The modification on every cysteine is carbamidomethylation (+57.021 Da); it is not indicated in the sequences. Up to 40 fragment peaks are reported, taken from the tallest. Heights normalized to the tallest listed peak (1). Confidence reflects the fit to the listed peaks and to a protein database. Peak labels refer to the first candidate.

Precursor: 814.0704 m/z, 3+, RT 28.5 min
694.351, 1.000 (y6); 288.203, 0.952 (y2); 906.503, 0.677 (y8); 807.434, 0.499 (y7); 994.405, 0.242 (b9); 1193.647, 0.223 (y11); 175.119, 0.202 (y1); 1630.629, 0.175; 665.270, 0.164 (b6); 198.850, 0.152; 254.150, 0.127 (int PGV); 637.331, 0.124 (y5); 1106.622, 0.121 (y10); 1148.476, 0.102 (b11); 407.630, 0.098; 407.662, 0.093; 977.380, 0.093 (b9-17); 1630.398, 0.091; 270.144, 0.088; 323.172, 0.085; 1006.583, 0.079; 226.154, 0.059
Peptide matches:
- AASCFQSQNPGVSTVVLGAYDLR | 0.99
Modifications: only the fixed ones | Elemental formula: C105H166N30O35S | Calculated monoisotopic mass: 2439.1853 Da | Precursor mass error: +1.7 ppm | Matched intensity: 83% | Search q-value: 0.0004 | Organism: Homo sapiens | Termini: one end was not made by the enzyme

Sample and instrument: Species sampled: Homo sapiens. Sample conditions: material: neutrophil extracellular trap proteins (nuclease-released); treatment: PMA (phorbol 12-myristate 13-acetate); dose: 50 nM; time: 4 h stimulation; medium: RPMI 1640 with 2% human AB serum. Proteolytic enzyme: trypsin. Which instrument? Q Exactive.